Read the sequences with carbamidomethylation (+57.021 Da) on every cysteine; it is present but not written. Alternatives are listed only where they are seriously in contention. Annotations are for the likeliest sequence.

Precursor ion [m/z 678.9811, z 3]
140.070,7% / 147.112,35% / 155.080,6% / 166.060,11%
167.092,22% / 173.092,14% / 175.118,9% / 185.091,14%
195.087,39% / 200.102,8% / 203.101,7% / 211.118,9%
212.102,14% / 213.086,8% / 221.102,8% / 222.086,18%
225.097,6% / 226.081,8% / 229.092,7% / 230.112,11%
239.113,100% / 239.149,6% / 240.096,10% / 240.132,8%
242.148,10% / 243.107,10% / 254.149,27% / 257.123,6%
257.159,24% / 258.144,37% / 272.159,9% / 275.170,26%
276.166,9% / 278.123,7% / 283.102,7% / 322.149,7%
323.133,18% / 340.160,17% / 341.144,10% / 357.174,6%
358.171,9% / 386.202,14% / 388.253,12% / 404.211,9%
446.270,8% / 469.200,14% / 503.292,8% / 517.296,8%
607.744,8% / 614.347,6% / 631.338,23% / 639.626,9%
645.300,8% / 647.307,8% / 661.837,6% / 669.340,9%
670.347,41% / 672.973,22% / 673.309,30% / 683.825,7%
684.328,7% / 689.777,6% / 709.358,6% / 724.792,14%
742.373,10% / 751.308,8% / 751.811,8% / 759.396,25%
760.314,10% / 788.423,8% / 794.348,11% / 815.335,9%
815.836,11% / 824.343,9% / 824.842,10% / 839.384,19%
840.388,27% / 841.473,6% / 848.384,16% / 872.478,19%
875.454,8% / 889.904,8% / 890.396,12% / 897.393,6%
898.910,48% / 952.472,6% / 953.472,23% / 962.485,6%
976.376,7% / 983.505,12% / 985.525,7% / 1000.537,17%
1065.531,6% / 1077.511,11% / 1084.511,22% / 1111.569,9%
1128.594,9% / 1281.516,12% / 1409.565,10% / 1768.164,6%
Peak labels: y_1 = 147.112; a_2 = 211.118; b_2-H2O = 221.102; b_2 = 239.113; y_2-H2O = 257.159; y_2-NH3 = 258.144; y_2 = 275.170; b_3-H2O = 322.149; b_3 = 340.160; y_3 = 388.253; b_10++ = 607.744; y_16+++ = 645.300; prec-H2O+++ = 672.973; prec-NH3+++ = 673.309; y_11++ = 683.825; y_11++ M+1 = 684.328; b_12++ = 724.792; b_13-H2O++ = 751.308; b_13-H2O++ M+1 = 751.811; b_13++ = 760.314; b_14-H2O++ = 815.335; b_14-H2O++ M+1 = 815.836; b_14++ = 824.343; b_14++ M+1 = 824.842; y_14-H2O++ = 839.384; y_14++ = 848.384; y_15-H2O++ = 889.904; y_15-NH3++ = 890.396; y_15++ = 898.910
Rank 1: THTAEECRNDYAAQLQK - 99%
PTMs: only the fixed ones | Calculated mass: 2033.9225 Da | Precursor mass error: -0.5 ppm | Source protein: Thyroid hormone receptor interactor 10 (TRIP10, A0A671TZK2) | Protein positions: 191-207 | Observed mass: 2033.921 Da

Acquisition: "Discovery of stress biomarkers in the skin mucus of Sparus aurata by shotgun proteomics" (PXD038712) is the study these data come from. Sample species: Sparus aurata. Conditions of this sample: material: skin mucus; treatment: hypoxia. The protease here was trypsin. Source instrument: Q Exactive.